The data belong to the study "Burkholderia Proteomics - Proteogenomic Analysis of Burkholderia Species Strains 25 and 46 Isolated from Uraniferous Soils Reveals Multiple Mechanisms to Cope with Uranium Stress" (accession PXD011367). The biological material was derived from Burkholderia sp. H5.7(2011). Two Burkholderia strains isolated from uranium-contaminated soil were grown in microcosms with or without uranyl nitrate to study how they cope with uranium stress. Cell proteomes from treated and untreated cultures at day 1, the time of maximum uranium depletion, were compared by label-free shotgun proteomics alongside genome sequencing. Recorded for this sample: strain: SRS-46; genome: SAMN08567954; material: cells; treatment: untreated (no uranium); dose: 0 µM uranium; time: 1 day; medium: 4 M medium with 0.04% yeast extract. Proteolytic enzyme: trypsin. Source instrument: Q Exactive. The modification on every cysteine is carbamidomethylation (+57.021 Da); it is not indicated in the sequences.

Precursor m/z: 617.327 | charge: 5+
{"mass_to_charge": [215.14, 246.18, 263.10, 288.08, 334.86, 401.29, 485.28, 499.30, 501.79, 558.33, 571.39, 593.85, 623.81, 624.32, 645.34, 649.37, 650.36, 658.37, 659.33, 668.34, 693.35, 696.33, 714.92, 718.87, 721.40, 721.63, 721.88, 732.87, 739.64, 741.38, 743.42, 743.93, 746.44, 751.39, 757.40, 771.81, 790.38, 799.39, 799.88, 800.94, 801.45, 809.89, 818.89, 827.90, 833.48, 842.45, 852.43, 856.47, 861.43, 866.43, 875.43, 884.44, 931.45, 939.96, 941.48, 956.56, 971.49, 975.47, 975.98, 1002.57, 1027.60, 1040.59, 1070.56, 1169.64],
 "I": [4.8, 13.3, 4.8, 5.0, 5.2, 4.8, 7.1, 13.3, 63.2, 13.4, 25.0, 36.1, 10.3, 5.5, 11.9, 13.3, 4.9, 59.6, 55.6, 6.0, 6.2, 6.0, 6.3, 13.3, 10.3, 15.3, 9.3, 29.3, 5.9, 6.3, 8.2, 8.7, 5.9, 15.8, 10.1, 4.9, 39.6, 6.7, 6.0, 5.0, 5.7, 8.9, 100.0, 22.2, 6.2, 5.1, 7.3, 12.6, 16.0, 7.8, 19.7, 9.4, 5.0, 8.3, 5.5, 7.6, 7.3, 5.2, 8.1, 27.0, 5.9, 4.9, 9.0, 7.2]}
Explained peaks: 246.18 is y2+ +VK | 1002.57 is y8+ | 501.79 is y8++ | 334.86 is y8+++ | 558.33 is y9++ +L | 593.85 is y10++ +A | 658.37 is y11++ +E | 714.92 is y12++ +L | 743.42 is y13++ +G | 800.94 is y14++ +D | 668.34 is b12++ | 799.39 is b14++ +FD | 827.90 is b15++ +G | 884.44 is b16++ +L | 649.37 is y11-H2O++ | 696.33 is b6-H2O+ | 623.81 is b11-H2O++ | 659.33 is b12-H2O++ | 732.87 is b13-H2O++ | 790.38 is b14-H2O++ | 818.89 is b15-H2O++ | 875.43 is b16-H2O++ | 939.96 is b17-H2O++ | 975.47 is b18-H2O++ | 263.10 is internal FD | 757.40 is internal PQRFEV | 743.93 is y13++ M+1 | 975.98 is b18-H2O++ M+1
Shortlist:
  EALDREPERPAAFDGLEALPQRFEVVK, probability 0.90
Molecular formula: C137H216N38O43
Calculated mass: 3081.5883 Da
Matched intensity: 66%
Neutral mass: 3081.599 Da